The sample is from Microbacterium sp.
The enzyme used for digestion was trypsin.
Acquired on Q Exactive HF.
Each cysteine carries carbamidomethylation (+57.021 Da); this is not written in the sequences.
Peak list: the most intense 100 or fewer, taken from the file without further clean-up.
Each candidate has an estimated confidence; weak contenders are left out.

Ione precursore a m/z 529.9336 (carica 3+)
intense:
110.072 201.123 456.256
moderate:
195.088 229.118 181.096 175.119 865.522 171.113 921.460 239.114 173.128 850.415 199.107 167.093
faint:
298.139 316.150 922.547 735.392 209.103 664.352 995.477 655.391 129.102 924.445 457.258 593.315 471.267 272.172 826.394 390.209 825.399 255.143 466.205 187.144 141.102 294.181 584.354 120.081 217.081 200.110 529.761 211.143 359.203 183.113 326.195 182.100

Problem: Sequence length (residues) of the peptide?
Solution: The peptide is 15 residues long.

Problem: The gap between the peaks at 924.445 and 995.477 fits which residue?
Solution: Between the peaks lies a gap of 71.032, matching alanine (A), for which the residue mass is 71.037.

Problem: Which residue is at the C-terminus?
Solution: Residue: arginine (R).

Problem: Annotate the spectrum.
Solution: 175.119 y1 +R, 272.172 y2 +P, 359.203 y3 +S, 456.256 y4 +P, 593.315 y5 +H, 664.352 y6 +A, 735.392 y7 +A, 850.415 y8 +D, 921.460 y9 +A, 229.118 b2 +DL, 316.150 b3 +S, 924.445 b9, 995.477 b10 +A, 255.143 y2-NH3, 298.139 b3-H2O, 201.123 a2, 209.103 internal-HA, 239.114 internal-TH, 110.072 immonium H, 457.258 y4 13C

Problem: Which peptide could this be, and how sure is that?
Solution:
- DLSLTHADAAHPSPR (high)